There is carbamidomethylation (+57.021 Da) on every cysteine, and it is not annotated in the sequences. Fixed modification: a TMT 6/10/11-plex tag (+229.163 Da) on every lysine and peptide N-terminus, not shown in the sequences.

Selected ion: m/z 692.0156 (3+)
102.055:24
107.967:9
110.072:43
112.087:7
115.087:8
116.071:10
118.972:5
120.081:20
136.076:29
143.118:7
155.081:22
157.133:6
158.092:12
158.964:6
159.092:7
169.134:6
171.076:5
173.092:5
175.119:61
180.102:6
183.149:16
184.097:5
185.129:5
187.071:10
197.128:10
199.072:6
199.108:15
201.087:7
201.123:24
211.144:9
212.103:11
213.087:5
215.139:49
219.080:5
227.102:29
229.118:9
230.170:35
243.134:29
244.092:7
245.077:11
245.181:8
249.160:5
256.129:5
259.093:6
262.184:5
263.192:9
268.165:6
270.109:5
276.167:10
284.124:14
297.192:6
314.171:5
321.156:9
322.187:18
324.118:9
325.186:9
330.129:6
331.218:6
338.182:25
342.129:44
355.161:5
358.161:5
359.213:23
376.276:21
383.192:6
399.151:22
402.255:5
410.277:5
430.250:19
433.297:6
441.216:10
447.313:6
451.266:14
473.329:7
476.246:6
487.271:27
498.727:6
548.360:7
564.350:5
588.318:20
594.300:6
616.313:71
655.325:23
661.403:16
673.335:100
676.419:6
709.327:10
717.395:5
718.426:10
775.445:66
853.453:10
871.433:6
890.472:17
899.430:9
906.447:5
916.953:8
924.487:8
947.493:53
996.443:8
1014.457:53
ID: EAGEGPEDLGDGGPLLYR [almost certain, 99%]
Modified residues: only the fixed ones
Explained intensity: 68%
Bond coverage: 16 of 17
Taxon: Mus musculus
Assignments: imm E 102.055; imm R-NH3 112.087; imm Y 136.076; internal GP 155.081; y1-NH3 158.092; y1 175.119; internal PL-CO 183.149; internal GE 187.071; internal PE-CO 199.108; internal DL-CO 201.123; internal PL 211.144; internal GGP 212.103; internal PE 227.102; internal DL 229.118; whole tag 230.170; internal GEG 244.092; internal ED 245.077; internal GPL 268.165; internal EGP 284.124; y2-NH3 321.156; internal PED-H2O 324.118; internal GGPL 325.186; a1 331.218; y2 338.182; internal PED 342.129; internal EDL 358.161; b1 359.213; internal GPED 399.151; a2 402.255; b2 430.250; y3 451.266; b3 487.271; y4 564.350; a4 588.318; b4 616.313; b5-H2O 655.325; y5 661.403; b5 673.335; y6 718.426; y7 775.445; a7 871.433; y8 890.472; b7 899.430; y9 947.493; b8-H2O 996.443; b8 1014.457

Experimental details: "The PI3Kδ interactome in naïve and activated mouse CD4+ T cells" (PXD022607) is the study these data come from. Sample organism: Mus musculus. Sample details: material: CD4+ T cell blasts; extract: streptavidin affinity purification; mixed: p110δ-AviTag vs control pull-down, unstimulated vs TCR-stimulated. Digestion protease: trypsin. Instrument = Q Exactive Plus; fragmentation = HCD.